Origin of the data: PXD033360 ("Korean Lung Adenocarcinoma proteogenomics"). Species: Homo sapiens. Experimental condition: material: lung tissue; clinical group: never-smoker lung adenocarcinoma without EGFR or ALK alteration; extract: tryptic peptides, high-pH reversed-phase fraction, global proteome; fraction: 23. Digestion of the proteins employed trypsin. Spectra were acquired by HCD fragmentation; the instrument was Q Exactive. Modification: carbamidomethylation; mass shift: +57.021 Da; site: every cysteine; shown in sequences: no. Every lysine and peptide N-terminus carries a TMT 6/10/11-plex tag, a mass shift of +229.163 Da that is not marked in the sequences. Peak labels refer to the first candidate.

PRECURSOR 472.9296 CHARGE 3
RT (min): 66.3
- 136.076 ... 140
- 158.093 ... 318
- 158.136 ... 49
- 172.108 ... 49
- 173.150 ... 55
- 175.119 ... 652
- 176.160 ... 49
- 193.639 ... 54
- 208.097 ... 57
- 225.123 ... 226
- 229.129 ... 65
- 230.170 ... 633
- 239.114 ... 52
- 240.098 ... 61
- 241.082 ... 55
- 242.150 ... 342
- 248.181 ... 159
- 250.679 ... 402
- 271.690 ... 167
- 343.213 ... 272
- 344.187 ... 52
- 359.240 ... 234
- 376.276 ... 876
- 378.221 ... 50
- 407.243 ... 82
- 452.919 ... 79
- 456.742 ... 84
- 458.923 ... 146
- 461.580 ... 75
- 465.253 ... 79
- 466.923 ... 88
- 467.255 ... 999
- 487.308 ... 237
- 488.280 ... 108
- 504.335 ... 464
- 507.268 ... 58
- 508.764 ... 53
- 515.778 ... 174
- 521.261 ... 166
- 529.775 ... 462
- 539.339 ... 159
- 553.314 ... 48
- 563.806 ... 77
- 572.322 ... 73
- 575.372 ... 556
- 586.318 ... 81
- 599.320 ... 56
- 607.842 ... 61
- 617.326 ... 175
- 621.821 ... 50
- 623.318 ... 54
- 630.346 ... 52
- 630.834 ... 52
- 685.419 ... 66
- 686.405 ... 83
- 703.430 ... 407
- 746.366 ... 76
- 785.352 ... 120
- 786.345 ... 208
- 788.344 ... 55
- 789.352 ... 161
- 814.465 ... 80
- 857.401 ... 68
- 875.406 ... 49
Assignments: 175.119: y1 +R | 359.240: y3 +LA | 488.280: y4 +E | 617.326: y5 +E | 746.366: y6 +E | 875.406: y7 +E | 193.639: b1++ +R | 271.690: b2++ +R | 465.253: b5++ +EEE | 529.775: b6++ +E | 586.318: b7++ +L | 158.093: y1-NH3 | 229.129: y2-NH3 | 599.320: y5-H2O | 857.401: y7-H2O | 456.742: b5-NH3++ | 521.261: b6-NH3++ | 466.923: parent-H2O+++ | 467.255: parent-NH3+++ | 230.170: intact tag
Best hit: RREEEELAR
Confidence in the match: 0.99
Close rivals: none close
Modified residues: only the fixed ones
Molecular formula: C55[13C]4H102N19[15N]O20
Share of listed intensity explained: 41%
Cleavages seen: 8 of 8
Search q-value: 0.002
Protein's organism: Homo sapiens
Precursor neutral mass: 1415.767 Da